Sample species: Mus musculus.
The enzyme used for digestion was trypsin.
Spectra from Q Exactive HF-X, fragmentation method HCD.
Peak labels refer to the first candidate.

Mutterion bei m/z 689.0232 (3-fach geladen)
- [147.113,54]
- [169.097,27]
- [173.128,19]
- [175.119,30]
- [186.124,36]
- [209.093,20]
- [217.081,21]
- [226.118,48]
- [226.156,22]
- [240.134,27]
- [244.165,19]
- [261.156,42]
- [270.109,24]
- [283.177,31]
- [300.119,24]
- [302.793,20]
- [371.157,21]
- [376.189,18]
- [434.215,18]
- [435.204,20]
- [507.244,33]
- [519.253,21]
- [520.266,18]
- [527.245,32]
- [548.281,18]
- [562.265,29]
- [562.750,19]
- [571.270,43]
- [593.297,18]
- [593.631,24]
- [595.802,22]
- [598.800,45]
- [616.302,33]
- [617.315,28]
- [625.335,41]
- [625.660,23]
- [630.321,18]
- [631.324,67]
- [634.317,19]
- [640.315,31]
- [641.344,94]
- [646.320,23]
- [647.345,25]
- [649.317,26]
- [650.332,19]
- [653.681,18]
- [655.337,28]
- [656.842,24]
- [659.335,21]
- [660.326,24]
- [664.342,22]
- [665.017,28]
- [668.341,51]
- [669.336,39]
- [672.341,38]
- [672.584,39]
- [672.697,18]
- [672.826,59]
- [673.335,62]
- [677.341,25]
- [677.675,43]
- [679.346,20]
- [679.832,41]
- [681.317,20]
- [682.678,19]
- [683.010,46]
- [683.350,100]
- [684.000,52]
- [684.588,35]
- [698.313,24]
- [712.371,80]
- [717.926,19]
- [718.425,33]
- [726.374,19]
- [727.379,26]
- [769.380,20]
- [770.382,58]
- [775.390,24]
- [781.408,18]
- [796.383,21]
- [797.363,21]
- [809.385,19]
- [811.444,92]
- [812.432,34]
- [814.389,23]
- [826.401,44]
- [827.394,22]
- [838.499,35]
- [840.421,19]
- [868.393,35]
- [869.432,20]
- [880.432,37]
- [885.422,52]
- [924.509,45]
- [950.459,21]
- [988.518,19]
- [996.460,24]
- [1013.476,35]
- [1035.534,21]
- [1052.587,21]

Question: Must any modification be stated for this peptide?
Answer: Modifications to report: none.

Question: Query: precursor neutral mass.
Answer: Taking the proton mass 1.00728 off the m/z and then multiplying by 3 gives 2064.048 Da.

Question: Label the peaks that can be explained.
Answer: 147.113 y1 +K, 261.156 y2 +N, 625.335 y5 +HVQ, 712.371 y6 +S, 811.444 y7 +V, 924.509 y8 +I, 1052.587 y9 +Q, 814.389 b7, 885.422 b8 +A, 1013.476 b9 +Q, 507.244 b9²⁺, 571.270 b10²⁺ +Q, 677.341 b12²⁺ +IV, 796.383 b7-H2O, 797.363 b7-NH3, 868.393 b8-NH3, 434.215 b8-H2O²⁺, 996.460 b9-NH3, 562.265 b10-H2O²⁺, 562.750 b10-NH3²⁺, 668.341 b12-H2O²⁺, 683.010 precursor-H2O³⁺, 683.350 precursor-NH3³⁺

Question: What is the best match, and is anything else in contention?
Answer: QGNERQTAQQIVSHVQNK, probability 99%

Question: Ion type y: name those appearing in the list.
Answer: y1, y2, y5, y6, y7, y8 and y9.

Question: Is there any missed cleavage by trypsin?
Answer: Count: 1. Location: after R5.

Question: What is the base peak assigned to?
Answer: m/z: 683.350 | Ion: precursor-NH3³⁺ | Description: the whole peptide after loss of ammonia

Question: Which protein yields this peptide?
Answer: Constitutive coactivator of PPAR-gamma-like protein 1 (FAM120A, Q6A0A9), residues 112 to 129.